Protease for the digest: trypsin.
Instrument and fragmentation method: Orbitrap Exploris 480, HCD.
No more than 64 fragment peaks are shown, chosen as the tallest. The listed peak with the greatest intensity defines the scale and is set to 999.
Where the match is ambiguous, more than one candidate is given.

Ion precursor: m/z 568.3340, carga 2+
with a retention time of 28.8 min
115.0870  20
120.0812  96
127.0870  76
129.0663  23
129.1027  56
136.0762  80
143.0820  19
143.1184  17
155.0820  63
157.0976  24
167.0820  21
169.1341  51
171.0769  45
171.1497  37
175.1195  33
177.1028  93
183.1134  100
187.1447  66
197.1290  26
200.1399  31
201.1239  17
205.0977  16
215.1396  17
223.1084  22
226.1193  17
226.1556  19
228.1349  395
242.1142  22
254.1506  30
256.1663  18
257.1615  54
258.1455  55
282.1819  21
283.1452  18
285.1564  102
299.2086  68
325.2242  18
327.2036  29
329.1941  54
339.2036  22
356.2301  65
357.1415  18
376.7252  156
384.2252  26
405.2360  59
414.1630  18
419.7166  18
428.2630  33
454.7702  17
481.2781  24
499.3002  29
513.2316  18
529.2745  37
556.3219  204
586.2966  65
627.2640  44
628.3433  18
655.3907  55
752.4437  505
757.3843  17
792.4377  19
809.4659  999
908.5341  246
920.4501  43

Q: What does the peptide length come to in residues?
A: Residue count: 13.

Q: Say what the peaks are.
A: 127.0870 [GP-CO internal] | 129.0663 [b2] | 129.1027 [GV-CO internal] | 155.0820 [GP internal] | 157.0976 [GV internal] | 169.1341 [PV-CO internal] | 175.1195 [y1] | 197.1290 [PV internal] | 200.1399 [a3] | 228.1349 [b3] | 254.1506 [VGP internal] | 256.1663 [GVV internal] | 285.1564 [GAVG internal] | 299.2086 [a4] | 327.2036 [b4] | 329.1941 [y3] | 356.2301 [a5] | 376.7252 [y8(2+)] | 384.2252 [b5] | 405.2360 [y9(2+)] | 428.2630 [y4] | 454.7702 [y10(2+)] | 481.2781 [b6] | 499.3002 [y5] | 556.3219 [y6] | 655.3907 [y7] | 752.4437 [y8] | 792.4377 [y9-NH3] | 809.4659 [y9] | 908.5341 [y10]

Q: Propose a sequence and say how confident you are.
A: AGVVGPVGAVGPR (prob. 0.99)

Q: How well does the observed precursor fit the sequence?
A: The error is +2.2 ppm, given a calculated m/z of 568.3327.